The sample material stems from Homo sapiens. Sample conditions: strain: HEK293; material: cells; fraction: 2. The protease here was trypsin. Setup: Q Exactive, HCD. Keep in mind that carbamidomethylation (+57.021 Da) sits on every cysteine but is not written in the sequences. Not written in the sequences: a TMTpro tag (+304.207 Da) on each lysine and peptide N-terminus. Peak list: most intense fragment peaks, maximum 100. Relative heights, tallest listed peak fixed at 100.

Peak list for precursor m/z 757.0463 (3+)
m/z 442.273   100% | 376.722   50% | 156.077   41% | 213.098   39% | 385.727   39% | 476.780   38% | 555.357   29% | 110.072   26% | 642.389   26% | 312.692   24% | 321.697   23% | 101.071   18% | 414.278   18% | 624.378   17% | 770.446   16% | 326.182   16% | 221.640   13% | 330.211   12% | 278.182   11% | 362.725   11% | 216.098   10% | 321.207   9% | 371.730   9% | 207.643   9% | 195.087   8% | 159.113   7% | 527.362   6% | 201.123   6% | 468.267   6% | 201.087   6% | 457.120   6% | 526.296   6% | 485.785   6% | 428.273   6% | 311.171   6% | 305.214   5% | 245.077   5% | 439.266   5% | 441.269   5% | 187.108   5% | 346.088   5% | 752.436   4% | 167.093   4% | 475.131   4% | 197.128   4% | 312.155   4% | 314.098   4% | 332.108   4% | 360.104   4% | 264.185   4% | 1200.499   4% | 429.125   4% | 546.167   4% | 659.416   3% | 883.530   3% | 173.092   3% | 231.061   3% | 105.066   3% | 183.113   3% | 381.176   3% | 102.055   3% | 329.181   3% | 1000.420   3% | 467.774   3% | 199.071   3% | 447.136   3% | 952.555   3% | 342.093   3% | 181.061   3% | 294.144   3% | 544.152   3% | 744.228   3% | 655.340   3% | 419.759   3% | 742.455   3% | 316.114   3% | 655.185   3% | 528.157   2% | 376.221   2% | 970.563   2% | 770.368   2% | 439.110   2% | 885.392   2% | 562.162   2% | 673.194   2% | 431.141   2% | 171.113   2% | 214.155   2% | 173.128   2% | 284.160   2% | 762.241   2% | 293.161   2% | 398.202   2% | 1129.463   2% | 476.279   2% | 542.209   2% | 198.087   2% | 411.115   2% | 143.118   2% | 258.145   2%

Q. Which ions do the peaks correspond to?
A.
| m/z | ion |
|---|---|
| 442.273 | b1 |
| 376.722 | b4-H2O(2+) |
| 156.077 | y1 |
| 213.098 | y2 |
| 385.727 | b4(2+) |
| 476.780 | b6-H2O(2+) |
| 555.357 | b2 |
| 110.072 | H immonium |
| 642.389 | b3 |
| 312.692 | b3-H2O(2+) |
| 321.697 | b3(2+) |
| 101.071 | Q immonium |
| 414.278 | a1 |
| 624.378 | b3-H2O |
| 770.446 | b4 |
| 326.182 | y3 |
| 221.640 | b1(2+) |
| 278.182 | b2(2+) |
| 216.098 | internal SQ |
| 195.087 | y2-H2O |
| 159.113 | internal SV-CO |
| 527.362 | a2 |
| 201.123 | internal IS |
| 201.087 | internal AE |
| 526.296 | y5 |
| 485.785 | b6(2+) |
| 311.171 | internal ISQ-H2O |
| 305.214 | tag ion |
| 245.077 | internal ED |
| 439.266 | y4 |
| 187.108 | internal SV |
| 346.088 | internal DDD |
| 752.436 | b4-H2O |
| 475.131 | internal EDDD |
| 314.098 | internal DES-H2O |
| 332.108 | internal DES |
| 360.104 | internal EDD |
| 1200.499 | y11 |
| 883.530 | b5 |
| 173.092 | internal AE-CO |
| 231.061 | internal DD |
| 183.113 | internal IS-H2O |
| 102.055 | E immonium |
| 329.181 | internal ISQ |
| 1000.420 | y9 |
| 447.136 | internal DDES |
| 952.555 | b6-H2O |
| 342.093 | internal EDD-H2O |
| 655.340 | y6 |
| 742.455 | a4 |
| 316.114 | internal AED |
| 970.563 | b6 |
| 770.368 | y7 |
| 885.392 | y8 |
| 431.141 | internal AEDD |
| 171.113 | internal VA |
| 173.128 | internal IS-CO |
| 1129.463 | y10 |
| 198.087 | internal SQ-H2O |
| 143.118 | internal VA-CO |
| 258.145 | internal SVA |

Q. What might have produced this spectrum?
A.
1. HISQISVAEDDDESLLGH (confidence 0.99)

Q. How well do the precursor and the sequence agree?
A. theoretical_mz=757.0471; error=-1.1 ppm.

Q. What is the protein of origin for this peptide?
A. Adenosine 5'-monophosphoramidase HINT1 (HINT1, P49773), residues 59 to 76.

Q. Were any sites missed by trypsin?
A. Zero.

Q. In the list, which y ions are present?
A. y1, y2, y3, y4, y5, y6, y7, y8, y9, y10 and y11.